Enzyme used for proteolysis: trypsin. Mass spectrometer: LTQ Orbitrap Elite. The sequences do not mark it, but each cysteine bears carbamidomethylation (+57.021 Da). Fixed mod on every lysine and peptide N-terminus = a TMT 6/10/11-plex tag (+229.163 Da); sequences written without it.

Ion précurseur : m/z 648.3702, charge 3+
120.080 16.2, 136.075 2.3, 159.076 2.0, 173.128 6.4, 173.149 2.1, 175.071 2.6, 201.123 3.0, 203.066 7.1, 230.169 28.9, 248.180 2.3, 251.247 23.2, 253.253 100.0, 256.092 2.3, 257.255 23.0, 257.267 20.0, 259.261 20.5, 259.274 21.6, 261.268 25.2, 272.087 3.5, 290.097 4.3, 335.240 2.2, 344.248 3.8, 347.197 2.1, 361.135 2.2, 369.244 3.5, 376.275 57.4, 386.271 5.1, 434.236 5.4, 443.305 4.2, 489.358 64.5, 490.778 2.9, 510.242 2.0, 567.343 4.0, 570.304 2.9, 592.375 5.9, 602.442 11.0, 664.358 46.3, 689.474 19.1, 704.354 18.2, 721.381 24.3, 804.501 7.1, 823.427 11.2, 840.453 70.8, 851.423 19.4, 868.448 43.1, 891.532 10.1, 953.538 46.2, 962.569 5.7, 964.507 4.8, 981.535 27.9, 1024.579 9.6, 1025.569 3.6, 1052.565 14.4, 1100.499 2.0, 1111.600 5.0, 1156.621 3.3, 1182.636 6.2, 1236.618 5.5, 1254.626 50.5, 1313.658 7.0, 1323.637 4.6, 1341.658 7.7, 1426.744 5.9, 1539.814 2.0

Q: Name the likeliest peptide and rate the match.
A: RYDGFLASDSIIK
ID confidence: 0.99

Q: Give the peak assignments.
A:
imm. F 120.080
imm. Y 136.075
int(AS) 159.076
int(SI-CO) 173.128
int(SD-CO) 175.071
int(SI) 201.123
int(SD) 203.066
intact tag 230.169
int(SDS-H2O) 272.087
int(SDS) 290.097
int(ASDS) 361.135
y1 376.275
b1 386.271
y2 489.358
b8^2 570.304
y3 602.442
b3 664.358
y4 689.474
b4-NH3 704.354
b4 721.381
y5 804.501
a5 840.453
b5-NH3 851.423
b5 868.448
y6 891.532
a6 953.538
y7 962.569
b6-NH3 964.507
b6 981.535
a7 1024.579
b7 1052.565
b9-H2O 1236.618
b9 1254.626
a10 1313.658
b10 1341.658
y12-H2O 1539.814

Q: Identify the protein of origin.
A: Large ribosomal subunit protein uL1 (MGAL_10B054213, A0A8B6CGB4), residues 276 to 288.

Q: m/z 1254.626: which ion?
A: At m/z 1254.626: b9, corresponding to the first 9 residues (RYDGFLASD), charge 1+.